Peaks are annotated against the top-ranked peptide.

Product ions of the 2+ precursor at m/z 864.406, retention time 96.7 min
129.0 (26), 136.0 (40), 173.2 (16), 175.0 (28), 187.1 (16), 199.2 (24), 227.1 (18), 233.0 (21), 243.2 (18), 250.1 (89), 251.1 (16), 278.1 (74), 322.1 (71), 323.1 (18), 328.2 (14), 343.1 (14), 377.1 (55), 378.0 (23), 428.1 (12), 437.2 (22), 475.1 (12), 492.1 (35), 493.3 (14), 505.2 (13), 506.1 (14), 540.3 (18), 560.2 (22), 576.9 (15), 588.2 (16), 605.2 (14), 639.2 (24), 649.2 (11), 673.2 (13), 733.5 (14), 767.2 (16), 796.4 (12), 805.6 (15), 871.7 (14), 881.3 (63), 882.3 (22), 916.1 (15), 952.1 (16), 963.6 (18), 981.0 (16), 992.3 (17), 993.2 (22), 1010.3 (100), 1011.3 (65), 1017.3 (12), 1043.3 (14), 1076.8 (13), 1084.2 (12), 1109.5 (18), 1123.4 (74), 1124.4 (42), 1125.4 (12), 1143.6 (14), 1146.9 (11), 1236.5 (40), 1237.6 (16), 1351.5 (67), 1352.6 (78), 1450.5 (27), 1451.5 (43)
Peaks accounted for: 175.0 -> y1+ +R, 322.1 -> y2+ +F, 437.2 -> y3+ +D, 639.2 -> y5+ +AM, 767.2 -> y6+ +Q, 881.3 -> y7+ +N, 1010.3 -> y8+ +E, 506.1 -> y8++, 1123.4 -> y9+ +I, 1236.5 -> y10+ +L, 1351.5 -> y11+ +D, 1450.5 -> y12+ +V, 278.1 -> b2+ +NY, 377.1 -> b3+ +V, 492.1 -> b4+ +D, 605.2 -> b5+ +L, 992.3 -> y8-H2O+, 475.1 -> b4-NH3+, 588.2 -> b5-NH3+, 250.1 -> a2+, 136.0 -> imm(Y), 493.3 -> b4+ M+1, 882.3 -> y7+ M+1, 1011.3 -> y8+ M+1, 1124.4 -> y9+ M+1, 1237.6 -> y10+ M+1
Proposed sequence: NYVDLIENQAMDFR
How sure: very high
Modified residues: none
Neutral mass: 1726.797 Da
Stretches of unproven order: N1-Y2, A10-M11

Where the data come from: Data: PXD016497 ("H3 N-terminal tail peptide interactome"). Organism of origin: Xenopus laevis. Proteins were proteolysed with trypsin. Fragmentation was carried out by HCD, with Orbitrap Fusion as the instrument. Expect fragment mass errors of up to 0.5 m/z.